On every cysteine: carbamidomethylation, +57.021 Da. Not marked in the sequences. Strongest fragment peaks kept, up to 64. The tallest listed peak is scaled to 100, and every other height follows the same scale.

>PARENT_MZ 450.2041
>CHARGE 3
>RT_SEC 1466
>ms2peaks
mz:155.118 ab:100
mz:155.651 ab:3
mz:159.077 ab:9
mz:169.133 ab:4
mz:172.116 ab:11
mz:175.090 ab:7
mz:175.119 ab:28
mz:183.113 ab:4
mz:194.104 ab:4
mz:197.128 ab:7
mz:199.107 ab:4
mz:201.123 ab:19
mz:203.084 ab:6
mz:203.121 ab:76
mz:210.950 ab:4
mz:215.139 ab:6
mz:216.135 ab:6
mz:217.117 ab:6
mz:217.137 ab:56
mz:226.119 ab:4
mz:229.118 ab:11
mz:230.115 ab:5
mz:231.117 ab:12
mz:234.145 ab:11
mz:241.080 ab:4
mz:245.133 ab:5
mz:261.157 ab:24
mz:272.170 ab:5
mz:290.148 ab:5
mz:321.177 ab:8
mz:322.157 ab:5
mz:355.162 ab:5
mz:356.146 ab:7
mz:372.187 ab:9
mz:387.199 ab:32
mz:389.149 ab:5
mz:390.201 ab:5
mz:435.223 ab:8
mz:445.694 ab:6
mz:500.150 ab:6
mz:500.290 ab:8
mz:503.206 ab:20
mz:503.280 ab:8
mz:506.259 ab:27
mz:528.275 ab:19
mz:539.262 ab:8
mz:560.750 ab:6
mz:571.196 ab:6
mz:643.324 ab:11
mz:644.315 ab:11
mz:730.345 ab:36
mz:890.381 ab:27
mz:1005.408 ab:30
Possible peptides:
1) VMIDCSHANSSK (0.99)
Modified residues: only the fixed ones
Molecular formula: C53H89N17O20S2
Theoretical neutral mass: 1347.5911 Da
Cleavages seen: 9 of 11
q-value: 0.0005
Precursor neutral mass: 1347.590 Da
Stretches of unproven order: V1-M2, S11-K12
Matched peaks: 203.121 (a2), 216.135 (y2-H2O), 217.117 (y2-NH3), 231.117 (b2), 234.145 (y2), 321.177 (y3), 389.149 (internal IDC), 435.223 (y4), 445.694 (y8++), 503.206 (y9++), 506.259 (y5), 643.324 (y6), 730.345 (y7), 890.381 (y8), 1005.408 (y9)

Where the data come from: The peptides come from proteins digested with trypsin. Precursors were fragmented using HCD; instrument: Q Exactive.